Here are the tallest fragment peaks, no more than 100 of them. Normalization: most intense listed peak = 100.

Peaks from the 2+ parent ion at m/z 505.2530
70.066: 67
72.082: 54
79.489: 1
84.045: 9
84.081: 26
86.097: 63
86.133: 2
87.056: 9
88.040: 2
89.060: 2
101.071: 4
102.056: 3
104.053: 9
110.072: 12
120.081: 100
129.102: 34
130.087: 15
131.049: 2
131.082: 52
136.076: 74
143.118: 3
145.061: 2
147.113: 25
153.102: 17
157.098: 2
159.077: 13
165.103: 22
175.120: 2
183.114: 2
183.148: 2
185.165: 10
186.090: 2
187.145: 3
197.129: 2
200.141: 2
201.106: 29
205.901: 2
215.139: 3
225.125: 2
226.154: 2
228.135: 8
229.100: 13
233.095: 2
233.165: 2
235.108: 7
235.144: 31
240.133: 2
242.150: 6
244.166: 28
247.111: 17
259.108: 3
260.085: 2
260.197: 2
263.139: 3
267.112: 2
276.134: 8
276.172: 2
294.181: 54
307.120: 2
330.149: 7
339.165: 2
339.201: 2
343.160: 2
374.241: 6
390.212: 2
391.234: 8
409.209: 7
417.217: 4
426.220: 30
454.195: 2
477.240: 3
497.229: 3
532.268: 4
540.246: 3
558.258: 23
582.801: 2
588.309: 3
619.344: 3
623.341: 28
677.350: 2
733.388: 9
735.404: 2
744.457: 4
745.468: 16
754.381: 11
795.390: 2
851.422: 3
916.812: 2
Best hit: SAPMTLDFK 99%
Modifications: none; Formula: C45H72N10O14S; Theoretical neutral mass: 1008.4950 Da; Precursor error: -3.5 ppm; Share of listed intensity explained: 59%; Cleavages seen: 6 of 8; Measured neutral mass: 1008.491 Da; Stretches of unproven order: S1-A2, T5-L6
Assigned peaks: 70.066: Imm-P; 84.081: Imm-K-NH3; 86.097: Imm-L/I; 88.040: Imm-D; 104.053: Imm-M; 120.081: Imm-F; 129.102: y1-H2O+; 130.087: y1-NH3+; 131.082: a2+; 147.113: y1+; 159.077: b2+; 187.145: int TL-CO; 197.129: int TL-H2O; 201.106: int PM-CO; 215.139: int TL; 228.135: a3+; 229.100: int PM; 233.095: int MT; 276.172: y2-H2O+; 294.181: y2+; 330.149: int PMT; 409.209: y3+; 417.217: y7-H2O++; 426.220: y7++; 558.258: int PMTLD; 623.341: y5+; 754.381: y6+

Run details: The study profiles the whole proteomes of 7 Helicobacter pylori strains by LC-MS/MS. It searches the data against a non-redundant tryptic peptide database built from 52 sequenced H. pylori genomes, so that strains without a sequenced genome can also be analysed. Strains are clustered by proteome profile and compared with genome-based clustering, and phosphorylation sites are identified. The sample: organism: Helicobacter pylori. Cleaved with trypsin.